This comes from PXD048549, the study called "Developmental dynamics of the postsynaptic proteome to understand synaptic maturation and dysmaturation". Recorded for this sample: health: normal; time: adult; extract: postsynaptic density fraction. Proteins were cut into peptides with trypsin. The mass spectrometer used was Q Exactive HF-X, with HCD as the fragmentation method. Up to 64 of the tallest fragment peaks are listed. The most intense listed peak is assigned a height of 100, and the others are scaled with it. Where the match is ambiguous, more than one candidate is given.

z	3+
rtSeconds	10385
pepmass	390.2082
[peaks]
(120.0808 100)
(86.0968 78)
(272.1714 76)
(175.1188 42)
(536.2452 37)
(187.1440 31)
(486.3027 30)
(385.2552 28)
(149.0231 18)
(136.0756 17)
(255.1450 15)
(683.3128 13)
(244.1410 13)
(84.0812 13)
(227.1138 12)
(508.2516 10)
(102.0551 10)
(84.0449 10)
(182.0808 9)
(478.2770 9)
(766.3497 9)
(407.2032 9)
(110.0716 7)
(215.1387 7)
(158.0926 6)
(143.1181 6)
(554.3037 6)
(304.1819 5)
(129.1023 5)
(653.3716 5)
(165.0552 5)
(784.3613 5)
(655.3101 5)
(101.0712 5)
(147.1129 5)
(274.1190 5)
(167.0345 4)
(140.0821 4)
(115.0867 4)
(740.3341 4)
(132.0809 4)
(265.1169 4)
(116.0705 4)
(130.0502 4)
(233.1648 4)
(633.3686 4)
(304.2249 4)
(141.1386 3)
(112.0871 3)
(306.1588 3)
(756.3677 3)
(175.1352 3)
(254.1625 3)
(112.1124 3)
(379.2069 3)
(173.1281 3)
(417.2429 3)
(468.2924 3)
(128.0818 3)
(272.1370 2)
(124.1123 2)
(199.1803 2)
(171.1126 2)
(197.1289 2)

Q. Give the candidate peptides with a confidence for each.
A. SRYEFTLPR, probability 99%

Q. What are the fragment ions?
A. 84.0449 (imm(E-H2O)); 86.0968 (imm(L/I)); 102.0551 (imm(E)); 112.0871 (imm(R-NH3)); 120.0808 (imm(F)); 136.0756 (imm(Y)); 158.0926 (y1-NH3); 175.1188 (y1); 187.1440 (internal-TL-CO); 197.1289 (internal-TL-H2O); 215.1387 (internal-TL); 227.1138 (b2-NH3); 244.1410 (b2); 254.1625 (y2-H2O); 255.1450 (y2-NH3); 272.1714 (y2); 379.2069 (a3); 385.2552 (y3); 407.2032 (b3); 468.2924 (y4-H2O); 486.3027 (y4); 508.2516 (a4); 536.2452 (b4); 633.3686 (y5); 683.3128 (b5); 756.3677 (a6); 766.3497 (b6-H2O); 784.3613 (b6)

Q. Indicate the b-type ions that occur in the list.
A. b2, b3, b4, b5 and b6.